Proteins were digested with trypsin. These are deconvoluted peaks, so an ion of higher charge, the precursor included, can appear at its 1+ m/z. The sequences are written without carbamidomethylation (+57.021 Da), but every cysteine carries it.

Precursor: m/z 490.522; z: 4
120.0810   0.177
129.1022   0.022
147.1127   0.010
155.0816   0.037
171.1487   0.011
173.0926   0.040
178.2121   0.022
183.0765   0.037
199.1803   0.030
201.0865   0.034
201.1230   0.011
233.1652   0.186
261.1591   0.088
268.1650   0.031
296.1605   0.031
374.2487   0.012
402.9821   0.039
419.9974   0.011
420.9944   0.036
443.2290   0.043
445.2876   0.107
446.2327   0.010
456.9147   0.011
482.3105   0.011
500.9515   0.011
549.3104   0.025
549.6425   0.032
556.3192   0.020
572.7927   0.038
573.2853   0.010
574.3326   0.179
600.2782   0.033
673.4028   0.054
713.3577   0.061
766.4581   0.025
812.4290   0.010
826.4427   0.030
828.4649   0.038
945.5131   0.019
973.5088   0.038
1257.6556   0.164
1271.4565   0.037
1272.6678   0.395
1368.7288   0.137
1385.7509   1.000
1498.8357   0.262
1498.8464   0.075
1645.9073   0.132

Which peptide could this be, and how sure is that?
EAIFIIGREEQVEAARK (confidence 0.99)

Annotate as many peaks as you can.
120.0810: immonium F | 129.1022: y1-H2O | 147.1127: y1 | 173.0926: a2 | 183.0765: b2-H2O | 201.0865: b2 | 233.1652: internal-IF-CO | 261.1591: internal-IF | 296.1605: b3-H2O | 374.2487: y3 | 443.2290: b4-H2O | 445.2876: y4 | 549.3104: y14^3+ | 549.6425: y14^3+ M+1 | 556.3192: b5-H2O | 574.3326: b5 | 673.4028: y6 | 1272.6678: y11 | 1368.7288: b12-NH3 | 1385.7509: b12 | 1498.8357: y13 | 1645.9073: y14

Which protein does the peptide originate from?
SFRICE_000483 (SFRICE_000483, A0A2H1VH60, Spodoptera frugiperda), residues 768 to 784 (other genes whose proteins hold it: 3).